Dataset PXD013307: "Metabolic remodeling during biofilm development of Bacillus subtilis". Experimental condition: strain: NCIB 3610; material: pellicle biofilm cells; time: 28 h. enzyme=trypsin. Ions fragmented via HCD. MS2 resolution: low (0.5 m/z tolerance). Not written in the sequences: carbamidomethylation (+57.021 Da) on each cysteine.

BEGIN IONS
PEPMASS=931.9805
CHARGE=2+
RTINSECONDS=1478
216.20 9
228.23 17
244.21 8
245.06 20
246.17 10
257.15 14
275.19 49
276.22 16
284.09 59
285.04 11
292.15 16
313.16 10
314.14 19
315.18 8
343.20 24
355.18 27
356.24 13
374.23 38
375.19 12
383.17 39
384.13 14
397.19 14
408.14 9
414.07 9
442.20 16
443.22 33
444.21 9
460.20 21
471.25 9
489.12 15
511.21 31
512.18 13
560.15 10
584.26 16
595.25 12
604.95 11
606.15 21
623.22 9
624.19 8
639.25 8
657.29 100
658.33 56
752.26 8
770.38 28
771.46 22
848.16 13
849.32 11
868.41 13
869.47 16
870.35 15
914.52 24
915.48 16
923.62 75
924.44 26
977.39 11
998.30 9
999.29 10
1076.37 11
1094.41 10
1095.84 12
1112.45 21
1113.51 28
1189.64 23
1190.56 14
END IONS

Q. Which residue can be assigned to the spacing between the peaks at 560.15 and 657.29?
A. The residue matching the gap of 97.14 is proline (P), residue mass 97.05.

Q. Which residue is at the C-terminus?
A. K, that is, lysine.

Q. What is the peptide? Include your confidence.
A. QSDEYKNEVLPADVKK
Confidence in the match: 99%

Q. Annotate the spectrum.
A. y2-H2O at 257.15; y2 at 275.19; y3 at 374.23; y3 13C at 375.19; b4 at 460.20; y4-H2O at 471.25; y5 at 560.15; b5-NH3 at 606.15; b5 at 623.22; y6 at 657.29; y6 13C at 658.33; y7 at 770.38; y8 at 869.47; b8-NH3 at 977.39; b9-NH3 at 1076.37; y10 at 1112.45

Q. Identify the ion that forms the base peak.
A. m/z 657.29 = y6; the last 6 residues (PADVKK), charge 1+.

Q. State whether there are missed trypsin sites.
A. 2 skipped, after K6 and K15.

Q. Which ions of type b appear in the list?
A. b4 and b5.